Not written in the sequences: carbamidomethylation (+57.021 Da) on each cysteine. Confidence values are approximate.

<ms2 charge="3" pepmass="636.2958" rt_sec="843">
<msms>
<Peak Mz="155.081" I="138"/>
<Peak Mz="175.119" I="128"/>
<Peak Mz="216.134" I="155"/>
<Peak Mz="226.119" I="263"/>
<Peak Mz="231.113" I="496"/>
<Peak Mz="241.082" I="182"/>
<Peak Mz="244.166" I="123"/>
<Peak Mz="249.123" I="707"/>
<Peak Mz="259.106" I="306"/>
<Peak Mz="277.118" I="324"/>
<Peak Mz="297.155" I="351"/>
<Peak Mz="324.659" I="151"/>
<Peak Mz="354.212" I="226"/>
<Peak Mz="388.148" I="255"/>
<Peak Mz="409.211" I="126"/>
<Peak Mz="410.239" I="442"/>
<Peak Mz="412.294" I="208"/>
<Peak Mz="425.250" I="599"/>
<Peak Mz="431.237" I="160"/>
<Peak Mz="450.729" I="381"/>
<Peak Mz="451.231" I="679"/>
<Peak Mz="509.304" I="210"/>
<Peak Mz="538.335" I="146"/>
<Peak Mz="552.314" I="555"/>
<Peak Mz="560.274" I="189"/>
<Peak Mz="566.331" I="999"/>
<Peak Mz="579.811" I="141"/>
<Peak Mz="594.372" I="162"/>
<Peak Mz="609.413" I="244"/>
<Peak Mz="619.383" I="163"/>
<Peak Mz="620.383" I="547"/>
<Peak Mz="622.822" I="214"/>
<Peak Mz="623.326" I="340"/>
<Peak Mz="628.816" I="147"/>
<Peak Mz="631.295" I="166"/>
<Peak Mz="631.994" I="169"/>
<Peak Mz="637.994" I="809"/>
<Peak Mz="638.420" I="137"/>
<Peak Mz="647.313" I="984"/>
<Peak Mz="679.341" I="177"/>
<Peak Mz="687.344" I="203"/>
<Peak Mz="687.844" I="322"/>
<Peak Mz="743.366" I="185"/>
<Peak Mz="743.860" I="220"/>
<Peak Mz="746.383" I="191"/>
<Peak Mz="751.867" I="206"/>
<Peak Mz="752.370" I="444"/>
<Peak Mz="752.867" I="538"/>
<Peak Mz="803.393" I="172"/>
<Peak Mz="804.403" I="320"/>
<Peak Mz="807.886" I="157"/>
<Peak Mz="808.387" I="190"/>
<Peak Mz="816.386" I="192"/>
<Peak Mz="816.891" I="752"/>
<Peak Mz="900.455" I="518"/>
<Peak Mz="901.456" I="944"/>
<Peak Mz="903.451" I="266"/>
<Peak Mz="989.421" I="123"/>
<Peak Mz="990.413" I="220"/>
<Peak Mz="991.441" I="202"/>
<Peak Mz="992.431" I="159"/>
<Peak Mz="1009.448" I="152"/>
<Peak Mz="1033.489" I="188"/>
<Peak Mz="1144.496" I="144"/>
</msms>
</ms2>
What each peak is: 175.12 y1, 431.24 y3, 560.27 y4, 647.31 y5, 746.38 y6, 803.39 y7, 900.46 y8, 450.73 y8^2, 277.12 b2, 259.11 b2-18, 388.15 b3-18, 989.42 b8-18, 990.41 b8-17, 1144.50 b10-17, 249.12 a2, 354.21 internal-KQP
Peptide call: EFEEESKQPGVSEQQR - secure, 99%
PTMs: none | Formula: C79H123N23O32 | Calculated monoisotopic mass: 1905.8704 Da | Matched intensity: 25% | Observed mass: 1905.866 Da | Stretches of unproven order: E1-F2, E3-Q8

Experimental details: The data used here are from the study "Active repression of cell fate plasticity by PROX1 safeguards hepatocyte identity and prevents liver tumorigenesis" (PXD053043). Material from Mus musculus was analysed. Protein cleavage by trypsin. How were the spectra acquired? On Orbitrap Exploris 480, using HCD.